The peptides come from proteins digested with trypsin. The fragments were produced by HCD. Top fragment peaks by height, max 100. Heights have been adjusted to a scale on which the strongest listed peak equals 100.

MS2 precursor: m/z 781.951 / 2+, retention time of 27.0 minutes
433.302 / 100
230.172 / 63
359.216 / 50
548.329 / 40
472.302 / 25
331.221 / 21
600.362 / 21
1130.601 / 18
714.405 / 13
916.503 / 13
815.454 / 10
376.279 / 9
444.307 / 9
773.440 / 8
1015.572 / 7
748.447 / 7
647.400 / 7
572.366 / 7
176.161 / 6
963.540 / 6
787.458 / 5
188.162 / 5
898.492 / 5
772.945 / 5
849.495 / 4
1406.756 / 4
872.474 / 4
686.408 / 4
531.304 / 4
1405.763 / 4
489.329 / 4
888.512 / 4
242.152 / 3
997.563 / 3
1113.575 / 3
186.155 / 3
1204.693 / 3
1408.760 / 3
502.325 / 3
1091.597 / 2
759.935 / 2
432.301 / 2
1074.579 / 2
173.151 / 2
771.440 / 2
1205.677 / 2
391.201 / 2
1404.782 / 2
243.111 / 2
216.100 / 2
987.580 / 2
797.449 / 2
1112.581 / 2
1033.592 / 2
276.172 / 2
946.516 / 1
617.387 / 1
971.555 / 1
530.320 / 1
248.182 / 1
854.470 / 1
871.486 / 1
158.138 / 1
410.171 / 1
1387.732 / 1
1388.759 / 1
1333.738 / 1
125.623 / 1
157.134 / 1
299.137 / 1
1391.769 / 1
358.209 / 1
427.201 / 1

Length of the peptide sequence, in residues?
It has 10 residues.

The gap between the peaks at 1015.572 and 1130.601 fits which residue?
A residue mass of 115.027, that of asparagine (N) with deamidation, matches the observed gap of 115.029.

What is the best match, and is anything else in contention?
(tmt)-ELQNTTVN(deam)GK(tmt)
Confidence in the match: 99%
Close rivals: nothing close

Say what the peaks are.
- 216.10: int NT
- 230.17: whole tag
- 242.15: int LQ
- 243.11: int QN
- 331.22: a1
- 359.22: b1
- 376.28: y1
- 433.30: y2
- 444.31: a2
- 472.30: b2
- 530.32: y3-H2O
- 531.30: y3-NH3
- 548.33: y3
- 572.37: a3
- 600.36: b3
- 647.40: y4
- 686.41: a4
- 714.41: b4
- 748.45: y5
- 772.95: p-H2O++
- 773.44: p-NH3++
- 787.46: a5
- 797.45: b5-H2O
- 815.45: b5
- 849.50: y6
- 888.51: a6
- 898.49: b6-H2O
- 916.50: b6
- 946.52: y7-NH3
- 963.54: y7
- 987.58: a7
- 997.56: b7-H2O
- 1015.57: b7
- 1074.58: y8-NH3
- 1091.60: y8
- 1112.58: b8-H2O
- 1113.58: b8-NH3
- 1130.60: b8
- 1204.69: y9

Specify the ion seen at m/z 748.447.
m/z 748.447 is identified as y5, representing the last 5 residues (TVNGK), charge 1+.

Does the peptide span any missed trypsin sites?
No.

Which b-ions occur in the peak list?
b1, b2, b3, b4, b5, b6, b7 and b8.